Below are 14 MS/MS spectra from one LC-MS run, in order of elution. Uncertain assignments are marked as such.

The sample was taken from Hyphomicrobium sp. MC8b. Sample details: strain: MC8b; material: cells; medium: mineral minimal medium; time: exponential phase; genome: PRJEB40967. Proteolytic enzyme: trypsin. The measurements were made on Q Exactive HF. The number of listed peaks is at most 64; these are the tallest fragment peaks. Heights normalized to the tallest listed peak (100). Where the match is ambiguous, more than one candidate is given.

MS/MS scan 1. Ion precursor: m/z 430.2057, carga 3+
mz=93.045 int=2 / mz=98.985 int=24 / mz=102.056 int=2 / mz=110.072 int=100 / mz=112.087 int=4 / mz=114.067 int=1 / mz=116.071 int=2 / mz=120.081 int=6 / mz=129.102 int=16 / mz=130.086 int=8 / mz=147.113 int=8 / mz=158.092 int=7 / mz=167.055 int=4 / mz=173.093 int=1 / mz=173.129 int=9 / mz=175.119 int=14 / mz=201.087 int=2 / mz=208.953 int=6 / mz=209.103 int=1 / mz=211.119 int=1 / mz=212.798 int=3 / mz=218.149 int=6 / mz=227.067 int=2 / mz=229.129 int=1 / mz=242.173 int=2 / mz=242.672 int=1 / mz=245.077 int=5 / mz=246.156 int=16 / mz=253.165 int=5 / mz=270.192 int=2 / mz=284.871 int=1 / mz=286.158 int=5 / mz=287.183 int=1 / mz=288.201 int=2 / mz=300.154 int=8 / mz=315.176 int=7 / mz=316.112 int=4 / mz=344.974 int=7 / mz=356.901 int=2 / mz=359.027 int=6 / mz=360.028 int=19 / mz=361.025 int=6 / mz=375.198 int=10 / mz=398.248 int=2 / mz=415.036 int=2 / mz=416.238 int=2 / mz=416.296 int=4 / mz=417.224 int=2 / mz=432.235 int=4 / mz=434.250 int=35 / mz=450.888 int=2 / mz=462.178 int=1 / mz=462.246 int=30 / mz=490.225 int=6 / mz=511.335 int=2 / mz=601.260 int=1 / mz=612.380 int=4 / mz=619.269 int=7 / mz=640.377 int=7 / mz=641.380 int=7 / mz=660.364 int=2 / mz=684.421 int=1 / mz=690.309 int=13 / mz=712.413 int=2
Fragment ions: 175.12 = y1+; 246.16 = y2+; 375.20 = y3+; 490.23 = y4+; 619.27 = y5+; 690.31 = y6+; 315.18 = b3+; 158.09 = b3++; 462.25 = b4+; 300.15 = b5++; 229.13 = y2-NH3+; 601.26 = y5-H2O+; 211.12 = b2-NH3+; 287.18 = a3+; 434.25 = a4+; 173.09 = internal AE-CO; 201.09 = internal AE; 209.10 = internal HA; 227.07 = internal ED-H2O; 245.08 = internal ED; 316.11 = internal AED; 102.06 = immonium E; 110.07 = immonium H; 112.09 = immonium R-NH3; 120.08 = immonium F
Proposed peptide: RASFHAEDEAR, almost certain
Modified residues: none
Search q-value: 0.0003
Measured neutral mass: 1287.595 Da
Order not fixed by the main ion series: R1-S3

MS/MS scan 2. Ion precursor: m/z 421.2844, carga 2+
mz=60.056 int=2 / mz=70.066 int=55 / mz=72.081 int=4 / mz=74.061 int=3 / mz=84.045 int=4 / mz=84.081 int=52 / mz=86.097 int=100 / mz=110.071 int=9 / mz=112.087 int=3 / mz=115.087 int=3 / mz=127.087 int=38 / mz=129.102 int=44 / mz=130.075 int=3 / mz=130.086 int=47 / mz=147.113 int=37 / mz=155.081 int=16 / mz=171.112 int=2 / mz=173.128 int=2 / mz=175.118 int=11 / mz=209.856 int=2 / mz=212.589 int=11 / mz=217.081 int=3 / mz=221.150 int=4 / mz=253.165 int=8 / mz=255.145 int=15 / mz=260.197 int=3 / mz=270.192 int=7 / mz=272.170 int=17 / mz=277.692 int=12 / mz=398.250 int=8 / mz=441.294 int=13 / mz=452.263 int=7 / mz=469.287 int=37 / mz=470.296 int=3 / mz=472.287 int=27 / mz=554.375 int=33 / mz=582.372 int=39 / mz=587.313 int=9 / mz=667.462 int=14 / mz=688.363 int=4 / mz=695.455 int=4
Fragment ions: 147.11 = y1+; 260.20 = y2+; 270.19 = b2+; 398.25 = b3+; 469.29 = b4+; 582.37 = b5+; 695.46 = b6+; 129.10 = y1-H2O+; 130.09 = y1-NH3+; 253.17 = b2-NH3+; 452.26 = b4-NH3+; 441.29 = a4+; 554.38 = a5+; 667.46 = a6+; 84.05 = immonium Q-NH3; 84.08 = immonium K-NH3; 86.10 = immonium L/I; 112.09 = immonium R-NH3
Proposed peptide: LRQALLK, more likely than not
Measured neutral mass: 840.554 Da

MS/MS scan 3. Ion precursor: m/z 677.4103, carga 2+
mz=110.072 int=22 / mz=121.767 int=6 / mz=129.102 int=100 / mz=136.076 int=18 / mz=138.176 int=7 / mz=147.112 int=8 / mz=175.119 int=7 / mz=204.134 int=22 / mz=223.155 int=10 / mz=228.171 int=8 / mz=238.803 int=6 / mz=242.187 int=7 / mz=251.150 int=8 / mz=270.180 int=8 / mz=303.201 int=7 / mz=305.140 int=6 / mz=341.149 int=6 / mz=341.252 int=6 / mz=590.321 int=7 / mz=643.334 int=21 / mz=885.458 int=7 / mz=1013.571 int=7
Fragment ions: 147.11 = y1+; 204.13 = y2+; 303.20 = y3+; 643.33 = y6+; 885.46 = y8+; 1013.57 = y9+; 228.17 = b2+; 341.25 = b3+; 129.10 = y1-H2O+
Proposed peptide: VKLKLEPNEVGK, almost certain
Modified residues: none
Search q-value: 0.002
Measured neutral mass: 1352.806 Da
Order not fixed by the main ion series: V1-K2, L5-E6, P7-E9

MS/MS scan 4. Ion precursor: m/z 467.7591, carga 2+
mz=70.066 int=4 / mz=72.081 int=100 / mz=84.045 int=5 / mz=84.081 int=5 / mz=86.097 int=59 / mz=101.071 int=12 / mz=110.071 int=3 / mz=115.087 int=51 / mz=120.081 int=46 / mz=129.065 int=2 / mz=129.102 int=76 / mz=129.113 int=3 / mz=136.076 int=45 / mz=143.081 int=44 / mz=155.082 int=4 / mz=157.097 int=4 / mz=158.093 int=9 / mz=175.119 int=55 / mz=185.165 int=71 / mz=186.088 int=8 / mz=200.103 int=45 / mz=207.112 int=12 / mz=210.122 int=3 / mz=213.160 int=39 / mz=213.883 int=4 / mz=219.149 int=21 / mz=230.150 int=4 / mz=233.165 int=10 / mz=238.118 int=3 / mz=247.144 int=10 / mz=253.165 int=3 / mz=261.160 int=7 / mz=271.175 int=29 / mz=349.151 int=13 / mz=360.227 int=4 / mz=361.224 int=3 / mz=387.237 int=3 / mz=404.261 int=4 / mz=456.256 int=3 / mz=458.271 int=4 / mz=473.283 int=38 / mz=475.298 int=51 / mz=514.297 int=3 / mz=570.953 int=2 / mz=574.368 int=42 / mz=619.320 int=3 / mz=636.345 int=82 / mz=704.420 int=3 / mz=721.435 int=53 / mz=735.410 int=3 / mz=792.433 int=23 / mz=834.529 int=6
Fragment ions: 175.12 = y1+; 473.28 = y4+; 636.35 = y5+; 735.41 = y6+; 792.43 = y7+; 143.08 = b2+; 200.10 = b3+; 158.09 = y1-NH3+; 271.18 = y2-NH3+; 456.26 = y4-NH3+; 619.32 = y5-NH3+; 115.09 = a2+; 129.07 = internal AG; 129.10 = internal GV-CO; 157.10 = internal GV; 186.09 = internal GQ; 349.15 = internal YGQ; 72.08 = immonium V; 84.05 = immonium Q-NH3; 86.10 = immonium L/I; 101.07 = immonium Q; 129.11 = immonium R; 136.08 = immonium Y
Proposed peptide: AAGVYGQIR, highly likely
Modified residues: none
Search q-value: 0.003
Measured neutral mass: 933.504 Da
Order not fixed by the main ion series: G6-I8
Apparently also in the isolation window: VLFVATKR (2+), giving 213.16 = b2+; 360.23 = b3+; 404.26 = y3+; 475.30 = y4+; 574.37 = y5+; 721.44 = y6+

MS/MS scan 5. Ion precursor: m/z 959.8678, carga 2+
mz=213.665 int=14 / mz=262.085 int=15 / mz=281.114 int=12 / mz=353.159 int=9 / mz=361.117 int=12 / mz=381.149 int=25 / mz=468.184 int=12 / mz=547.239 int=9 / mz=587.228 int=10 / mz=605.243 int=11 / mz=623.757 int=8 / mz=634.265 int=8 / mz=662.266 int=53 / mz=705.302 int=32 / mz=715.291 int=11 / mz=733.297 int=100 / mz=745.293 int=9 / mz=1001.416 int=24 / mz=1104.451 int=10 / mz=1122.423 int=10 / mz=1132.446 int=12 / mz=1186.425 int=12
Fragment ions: 281.11 = y2+; 1186.43 = y13+; 381.15 = b4+; 468.18 = b5+; 605.24 = b6+; 662.27 = b7+; 733.30 = b8+; 1001.42 = b12+; 1132.45 = b13+; 623.76 = b15++; 587.23 = b6-H2O+; 715.29 = b8-H2O+; 745.29 = b18-H2O++; 353.16 = a4+; 634.27 = a7+; 705.30 = a8+; 262.09 = internal GGM[Oxidation]; 361.12 = internal GGMD
Proposed peptide: DAGHSHGAPGGGMGGM[Oxidation]GGMDF, about even; or DAGHSHGAPGGGMGGMGGM[Oxidation]DF, less likely; or DAGHSHGAPGGGM[Oxidation]GGMGGMDF, less likely
Localization is not certain.
Measured neutral mass: 1917.721 Da

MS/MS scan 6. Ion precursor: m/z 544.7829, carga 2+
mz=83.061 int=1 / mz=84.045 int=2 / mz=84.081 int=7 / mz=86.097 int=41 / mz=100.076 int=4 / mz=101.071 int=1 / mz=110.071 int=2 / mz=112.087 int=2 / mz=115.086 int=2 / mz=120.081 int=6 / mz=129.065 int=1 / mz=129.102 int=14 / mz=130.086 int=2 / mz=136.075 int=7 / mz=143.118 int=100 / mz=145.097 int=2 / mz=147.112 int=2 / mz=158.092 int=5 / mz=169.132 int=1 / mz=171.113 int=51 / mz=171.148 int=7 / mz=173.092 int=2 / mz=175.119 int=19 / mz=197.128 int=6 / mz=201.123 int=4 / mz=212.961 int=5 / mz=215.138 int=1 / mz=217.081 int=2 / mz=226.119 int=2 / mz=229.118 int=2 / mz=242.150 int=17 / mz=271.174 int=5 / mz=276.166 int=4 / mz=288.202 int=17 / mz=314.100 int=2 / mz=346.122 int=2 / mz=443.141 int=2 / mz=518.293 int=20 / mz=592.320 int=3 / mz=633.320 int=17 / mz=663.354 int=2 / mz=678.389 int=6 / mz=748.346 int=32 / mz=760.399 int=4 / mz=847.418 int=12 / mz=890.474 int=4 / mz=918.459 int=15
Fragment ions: 175.12 = y1+; 288.20 = y2+; 518.29 = y4+; 633.32 = y5+; 748.35 = y6+; 847.42 = y7+; 918.46 = y8+; 171.11 = b2+; 242.15 = b3+; 158.09 = y1-NH3+; 271.17 = y2-NH3+; 143.12 = a2+; 217.08 = internal DT; 346.12 = internal DTE; 84.05 = immonium E-H2O; 86.10 = immonium L/I; 112.09 = immonium R-NH3
Proposed peptide: GIAVDDTEIR, almost certain
Modified residues: none
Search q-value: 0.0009
Measured neutral mass: 1087.551 Da
Order not fixed by the main ion series: G1-I2, T7-E8

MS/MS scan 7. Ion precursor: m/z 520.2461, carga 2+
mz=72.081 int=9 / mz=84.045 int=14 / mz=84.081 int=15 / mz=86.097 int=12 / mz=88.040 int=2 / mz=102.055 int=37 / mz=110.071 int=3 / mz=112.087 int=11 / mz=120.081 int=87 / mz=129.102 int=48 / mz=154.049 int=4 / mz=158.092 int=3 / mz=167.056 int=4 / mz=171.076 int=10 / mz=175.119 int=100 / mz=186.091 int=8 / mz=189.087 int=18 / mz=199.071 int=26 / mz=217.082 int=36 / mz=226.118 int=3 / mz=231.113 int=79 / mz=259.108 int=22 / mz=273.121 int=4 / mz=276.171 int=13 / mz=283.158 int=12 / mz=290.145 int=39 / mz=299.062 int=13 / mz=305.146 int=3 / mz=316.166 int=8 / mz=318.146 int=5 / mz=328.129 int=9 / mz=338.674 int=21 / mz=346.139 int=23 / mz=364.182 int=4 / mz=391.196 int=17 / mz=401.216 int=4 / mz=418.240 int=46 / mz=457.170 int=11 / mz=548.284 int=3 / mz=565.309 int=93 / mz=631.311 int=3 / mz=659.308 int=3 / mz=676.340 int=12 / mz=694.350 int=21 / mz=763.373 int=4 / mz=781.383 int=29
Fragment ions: 175.12 = y1+; 290.15 = y2+; 418.24 = y3+; 781.38 = y6+; 391.20 = y6++; 259.11 = b2+; 158.09 = y1-NH3+; 273.12 = y2-NH3+; 401.22 = y3-NH3+; 763.37 = y6-H2O+; 84.05 = a1+; 231.11 = a2+; 84.08 = immonium K-NH3; 88.04 = immonium D; 102.06 = immonium E; 112.09 = immonium R-NH3; 120.08 = immonium F
Proposed peptide: [Gln->pyro-Glu]-QFAEYKDR, about even
Measured neutral mass: 1038.478 Da

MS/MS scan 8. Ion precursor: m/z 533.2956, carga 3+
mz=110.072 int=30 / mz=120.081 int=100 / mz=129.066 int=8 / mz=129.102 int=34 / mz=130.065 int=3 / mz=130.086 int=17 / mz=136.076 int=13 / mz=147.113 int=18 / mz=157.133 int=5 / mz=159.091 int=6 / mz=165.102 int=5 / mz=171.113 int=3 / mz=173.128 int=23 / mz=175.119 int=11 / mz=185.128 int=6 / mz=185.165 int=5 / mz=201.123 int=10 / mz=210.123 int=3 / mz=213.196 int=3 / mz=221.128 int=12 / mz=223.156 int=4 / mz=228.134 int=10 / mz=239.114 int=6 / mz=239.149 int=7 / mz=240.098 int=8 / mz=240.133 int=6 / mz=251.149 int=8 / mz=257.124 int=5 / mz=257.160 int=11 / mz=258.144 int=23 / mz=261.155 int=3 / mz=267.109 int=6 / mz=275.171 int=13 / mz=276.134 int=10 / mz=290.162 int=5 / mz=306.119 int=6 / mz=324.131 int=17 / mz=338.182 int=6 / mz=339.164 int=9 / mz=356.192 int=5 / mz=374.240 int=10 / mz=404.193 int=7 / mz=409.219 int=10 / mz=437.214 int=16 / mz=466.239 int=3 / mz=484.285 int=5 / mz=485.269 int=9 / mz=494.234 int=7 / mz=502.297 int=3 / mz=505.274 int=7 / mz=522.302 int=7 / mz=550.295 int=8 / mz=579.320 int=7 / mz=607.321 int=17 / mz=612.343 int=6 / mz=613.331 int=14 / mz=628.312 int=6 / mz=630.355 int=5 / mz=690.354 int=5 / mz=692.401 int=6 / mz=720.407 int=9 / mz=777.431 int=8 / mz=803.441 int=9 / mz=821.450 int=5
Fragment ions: 147.11 = y1+; 275.17 = y2+; 374.24 = y3+; 502.30 = y4+; 630.36 = y5+; 777.43 = y6+; 171.11 = b2+; 437.21 = b4+; 550.30 = b5+; 607.32 = b6+; 720.41 = b7+; 821.45 = b8+; 129.10 = y1-H2O+; 130.09 = y1-NH3+; 257.16 = y2-H2O+; 258.14 = y2-NH3+; 484.29 = y4-H2O+; 485.27 = y4-NH3+; 613.33 = y5-NH3+; 803.44 = b8-H2O+; 409.22 = a4+; 522.30 = a5+; 579.32 = a6+; 223.16 = internal HL-CO; 228.13 = internal QV; 239.11 = internal EH-CO; 251.15 = internal HL; 257.12 = internal QQ; 267.11 = internal EH; 276.13 = internal FQ; 306.12 = internal GEH-H2O; 324.13 = internal GEH; 356.19 = internal QQV; 404.19 = internal FQQ; 110.07 = immonium H; 120.08 = immonium F
Proposed peptide: LGEHLGLTFQQVQK, almost certain
Modified residues: none
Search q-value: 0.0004
Measured neutral mass: 1596.865 Da
Order not fixed by the main ion series: L1-G2, E3-H4

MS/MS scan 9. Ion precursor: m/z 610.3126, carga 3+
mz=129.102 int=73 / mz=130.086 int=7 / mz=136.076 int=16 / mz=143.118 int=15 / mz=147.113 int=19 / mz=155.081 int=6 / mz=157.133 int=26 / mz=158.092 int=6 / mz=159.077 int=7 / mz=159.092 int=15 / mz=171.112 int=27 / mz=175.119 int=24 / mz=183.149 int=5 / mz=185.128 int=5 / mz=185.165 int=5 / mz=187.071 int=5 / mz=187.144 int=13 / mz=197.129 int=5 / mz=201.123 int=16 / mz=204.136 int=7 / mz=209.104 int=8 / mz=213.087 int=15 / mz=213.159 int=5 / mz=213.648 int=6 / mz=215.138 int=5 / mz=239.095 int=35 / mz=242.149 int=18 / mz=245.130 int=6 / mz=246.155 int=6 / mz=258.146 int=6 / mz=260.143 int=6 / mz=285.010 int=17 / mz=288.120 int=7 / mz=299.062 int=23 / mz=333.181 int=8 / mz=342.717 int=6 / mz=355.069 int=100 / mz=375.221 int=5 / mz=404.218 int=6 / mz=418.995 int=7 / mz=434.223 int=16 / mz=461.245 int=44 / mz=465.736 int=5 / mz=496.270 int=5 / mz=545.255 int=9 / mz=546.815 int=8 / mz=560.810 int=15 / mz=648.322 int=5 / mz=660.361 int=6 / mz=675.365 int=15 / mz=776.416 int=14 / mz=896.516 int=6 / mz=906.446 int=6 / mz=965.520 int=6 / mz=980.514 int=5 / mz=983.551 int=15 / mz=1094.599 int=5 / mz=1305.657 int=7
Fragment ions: 147.11 = y1+; 333.18 = y3+; 434.22 = y4+; 675.37 = y6+; 776.42 = y7+; 980.51 = y9+; 1305.66 = y12+; 185.13 = b2+; 906.45 = b9+; 129.10 = y1-H2O+; 130.09 = y1-NH3+; 258.15 = y2-H2O+; 209.10 = y4-NH3++; 545.26 = y5-NH3+; 157.13 = a2+
Proposed peptide: LAMAHPDIGFTLQTGEK, almost certain
Modified residues: none
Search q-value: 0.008
Measured neutral mass: 1827.916 Da
Order not fixed by the main ion series: L1-A2, M3-H5, P6-I8, L12-Q13, G15-E16

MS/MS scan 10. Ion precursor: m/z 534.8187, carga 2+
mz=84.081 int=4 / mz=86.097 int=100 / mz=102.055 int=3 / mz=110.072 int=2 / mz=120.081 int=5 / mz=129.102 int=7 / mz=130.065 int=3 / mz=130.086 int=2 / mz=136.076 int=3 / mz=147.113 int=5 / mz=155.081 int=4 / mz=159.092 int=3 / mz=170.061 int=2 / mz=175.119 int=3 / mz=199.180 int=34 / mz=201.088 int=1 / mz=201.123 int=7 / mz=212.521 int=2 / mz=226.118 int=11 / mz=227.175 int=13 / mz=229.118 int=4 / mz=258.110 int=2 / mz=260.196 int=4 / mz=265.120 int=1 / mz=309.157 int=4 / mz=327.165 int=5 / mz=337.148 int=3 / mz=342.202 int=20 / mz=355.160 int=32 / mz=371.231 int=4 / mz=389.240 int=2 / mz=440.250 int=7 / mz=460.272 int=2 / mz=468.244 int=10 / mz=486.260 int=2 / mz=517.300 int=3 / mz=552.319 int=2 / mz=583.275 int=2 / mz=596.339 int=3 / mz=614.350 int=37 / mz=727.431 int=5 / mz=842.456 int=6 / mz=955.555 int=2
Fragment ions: -
Proposed peptide: no peptide assigned
Measured neutral mass: 1067.623 Da

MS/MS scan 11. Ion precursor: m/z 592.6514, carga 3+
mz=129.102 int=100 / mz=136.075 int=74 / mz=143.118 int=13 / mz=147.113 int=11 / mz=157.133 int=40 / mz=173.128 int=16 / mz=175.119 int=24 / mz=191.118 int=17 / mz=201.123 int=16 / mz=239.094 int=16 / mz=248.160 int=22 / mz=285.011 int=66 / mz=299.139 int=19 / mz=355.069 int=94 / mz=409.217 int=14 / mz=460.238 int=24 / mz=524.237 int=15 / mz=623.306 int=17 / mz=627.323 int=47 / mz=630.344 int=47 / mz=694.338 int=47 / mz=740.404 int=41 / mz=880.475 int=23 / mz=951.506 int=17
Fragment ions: -
Proposed peptide: not identified
Measured neutral mass: 1774.932 Da

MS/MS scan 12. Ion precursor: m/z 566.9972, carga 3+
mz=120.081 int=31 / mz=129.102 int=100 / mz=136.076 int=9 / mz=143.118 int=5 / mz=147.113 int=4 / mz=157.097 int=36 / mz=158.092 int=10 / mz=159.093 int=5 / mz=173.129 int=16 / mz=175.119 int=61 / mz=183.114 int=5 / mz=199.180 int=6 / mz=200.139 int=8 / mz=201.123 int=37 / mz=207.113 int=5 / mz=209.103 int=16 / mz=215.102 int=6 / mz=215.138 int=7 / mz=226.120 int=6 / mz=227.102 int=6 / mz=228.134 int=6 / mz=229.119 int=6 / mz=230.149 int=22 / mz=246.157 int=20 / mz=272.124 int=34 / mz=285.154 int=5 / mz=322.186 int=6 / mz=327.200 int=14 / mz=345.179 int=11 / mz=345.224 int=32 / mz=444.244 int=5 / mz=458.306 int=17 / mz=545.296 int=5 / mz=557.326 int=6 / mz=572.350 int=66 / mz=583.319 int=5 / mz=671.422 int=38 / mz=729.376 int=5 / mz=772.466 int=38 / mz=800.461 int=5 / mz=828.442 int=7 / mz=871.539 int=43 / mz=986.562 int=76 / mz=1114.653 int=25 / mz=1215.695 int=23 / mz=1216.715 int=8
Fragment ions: -
Proposed peptide: not identified
Measured neutral mass: 1697.970 Da

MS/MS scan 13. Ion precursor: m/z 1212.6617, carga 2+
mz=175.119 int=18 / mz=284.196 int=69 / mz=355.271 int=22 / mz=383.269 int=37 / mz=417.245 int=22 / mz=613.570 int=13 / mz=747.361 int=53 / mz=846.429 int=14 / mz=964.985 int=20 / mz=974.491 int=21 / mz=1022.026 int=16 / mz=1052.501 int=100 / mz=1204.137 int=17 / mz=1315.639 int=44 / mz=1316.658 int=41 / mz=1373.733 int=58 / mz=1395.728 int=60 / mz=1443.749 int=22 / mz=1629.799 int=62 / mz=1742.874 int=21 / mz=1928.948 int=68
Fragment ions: -
Proposed peptide: no peptide assigned
Measured neutral mass: 2423.309 Da

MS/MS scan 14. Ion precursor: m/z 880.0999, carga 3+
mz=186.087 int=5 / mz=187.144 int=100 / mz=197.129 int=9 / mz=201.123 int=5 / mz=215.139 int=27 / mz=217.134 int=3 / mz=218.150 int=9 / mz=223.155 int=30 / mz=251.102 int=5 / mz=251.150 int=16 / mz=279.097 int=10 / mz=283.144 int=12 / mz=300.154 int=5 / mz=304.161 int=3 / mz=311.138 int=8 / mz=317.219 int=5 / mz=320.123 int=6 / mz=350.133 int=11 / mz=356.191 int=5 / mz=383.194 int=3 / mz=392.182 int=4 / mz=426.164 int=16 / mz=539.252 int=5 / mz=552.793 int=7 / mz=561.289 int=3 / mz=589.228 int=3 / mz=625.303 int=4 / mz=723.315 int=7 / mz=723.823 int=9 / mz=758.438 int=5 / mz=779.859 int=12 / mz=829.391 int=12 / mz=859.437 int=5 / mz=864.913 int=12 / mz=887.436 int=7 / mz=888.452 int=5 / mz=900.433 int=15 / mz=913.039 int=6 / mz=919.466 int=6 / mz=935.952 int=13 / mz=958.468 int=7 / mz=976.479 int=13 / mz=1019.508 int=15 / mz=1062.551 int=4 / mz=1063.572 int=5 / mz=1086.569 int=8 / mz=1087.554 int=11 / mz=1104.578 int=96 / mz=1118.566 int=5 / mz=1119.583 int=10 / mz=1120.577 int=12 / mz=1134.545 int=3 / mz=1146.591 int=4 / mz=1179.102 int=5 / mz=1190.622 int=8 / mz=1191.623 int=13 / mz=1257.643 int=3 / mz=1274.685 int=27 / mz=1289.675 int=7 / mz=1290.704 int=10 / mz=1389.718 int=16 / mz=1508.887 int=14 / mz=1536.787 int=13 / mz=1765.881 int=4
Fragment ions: 218.15 = y2+; 317.22 = y3+; 1104.58 = y10+; 552.79 = y10++; 1274.69 = y12+; 1389.72 = y13+; 1536.79 = y14+; 215.14 = b2+; 201.12 = y2-NH3+; 919.47 = y8-NH3+; 1086.57 = y10-H2O+; 1087.55 = y10-NH3+; 197.13 = b2-H2O+; 383.19 = b4-H2O+; 187.14 = a2+; 186.09 = internal AN; 251.10 = internal DY-CO; 279.10 = internal DY; 283.14 = internal YF-CO; 300.15 = internal IAD; 311.14 = internal YF; 320.12 = internal FDG; 350.13 = internal ADY; 392.18 = internal YDL; 426.16 = internal DYF; 539.25 = internal FYDL; 589.23 = internal DYFY; 625.30 = internal PANARD
Proposed peptide: TIADYFYDLFDGIPANARDYVAK, highly likely
Modified residues: none
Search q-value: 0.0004
Measured neutral mass: 2637.278 Da
Order not fixed by the main ion series: T1-I2, A3-L9, G12-I13, P14-Y20, A22-K23